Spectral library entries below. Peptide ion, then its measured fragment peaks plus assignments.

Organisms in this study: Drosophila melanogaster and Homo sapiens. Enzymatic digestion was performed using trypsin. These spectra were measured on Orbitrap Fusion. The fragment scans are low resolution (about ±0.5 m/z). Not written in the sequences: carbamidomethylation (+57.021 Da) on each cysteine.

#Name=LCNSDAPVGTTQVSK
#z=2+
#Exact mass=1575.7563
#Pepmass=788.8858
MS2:
131.16|288
202.06|60
234.13|150 [y2]
246.12|114 [a2]
257.05|140
274.12|480 [b2]
275.10|148
333.14|63 [y3]
388.10|148 [b3]
439.14|65
460.04|88
461.19|81 [y4]
477.16|82
547.22|82
548.05|74
562.16|120 [y5]
570.81|105
575.27|65
584.14|63
590.12|72 [b5]
626.10|92
644.13|114 [b6-NH3]
661.12|73 [b6]
683.29|88
684.19|73
720.27|334 [y7]
721.31|69 [y7 M+1]
723.37|61 [y14-H2O(2+)]
779.42|82
780.46|146
866.38|154
898.36|78 [y9-H2O]
916.37|999 [y9]
917.39|439 [y9 M+1]
987.43|294 [y10]
988.40|157 [y10 M+1]
1003.43|141
1102.43|194 [y11]
1189.47|96 [y12]
1303.55|83 [y13]
Probability: 99%